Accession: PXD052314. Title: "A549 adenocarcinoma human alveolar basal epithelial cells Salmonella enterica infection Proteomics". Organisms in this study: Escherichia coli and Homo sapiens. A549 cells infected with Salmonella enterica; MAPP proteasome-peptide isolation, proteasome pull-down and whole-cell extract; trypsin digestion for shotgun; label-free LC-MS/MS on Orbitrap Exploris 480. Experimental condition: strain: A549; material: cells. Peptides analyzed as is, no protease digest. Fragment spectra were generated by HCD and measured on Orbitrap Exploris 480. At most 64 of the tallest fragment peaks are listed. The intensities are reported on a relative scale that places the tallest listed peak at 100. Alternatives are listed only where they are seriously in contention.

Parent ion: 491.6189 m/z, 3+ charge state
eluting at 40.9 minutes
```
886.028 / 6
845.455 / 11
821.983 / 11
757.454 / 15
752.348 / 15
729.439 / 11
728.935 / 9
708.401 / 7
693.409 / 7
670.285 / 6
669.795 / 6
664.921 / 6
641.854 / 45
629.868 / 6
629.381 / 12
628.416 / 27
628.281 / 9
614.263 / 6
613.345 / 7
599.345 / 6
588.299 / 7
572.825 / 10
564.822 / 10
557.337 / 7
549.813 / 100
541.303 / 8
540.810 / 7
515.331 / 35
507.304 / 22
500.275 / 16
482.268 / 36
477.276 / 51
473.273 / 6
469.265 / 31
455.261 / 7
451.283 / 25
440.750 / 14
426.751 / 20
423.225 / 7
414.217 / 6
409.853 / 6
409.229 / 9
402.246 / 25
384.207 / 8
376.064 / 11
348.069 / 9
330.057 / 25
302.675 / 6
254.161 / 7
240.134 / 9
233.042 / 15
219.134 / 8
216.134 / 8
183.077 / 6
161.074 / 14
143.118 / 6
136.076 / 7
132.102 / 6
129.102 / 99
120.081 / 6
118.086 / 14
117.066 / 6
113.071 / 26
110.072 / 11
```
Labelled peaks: y1 (132.102), y3 (402.246), y4 (515.331), y5 (628.416), y6 (757.454), y9^2 (557.337), b5 (473.273), b6 (588.299), b8^2 (423.225), b5-H2O (455.261), b8-H2O^2 (414.217), a2 (117.066)
Likeliest peptide: GSSKIDKELINRI
Match confidence: 0.99
Chemical formula: C63H113N19O21
Calculated monoisotopic mass: 1471.8358 Da
Mass error: -0.7 ppm
Intensity explained: 15%
Cleavages seen: 8 of 12
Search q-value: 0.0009
From protein: Tryptophan--tRNA ligase, cytoplasmic (WARS1, P23381)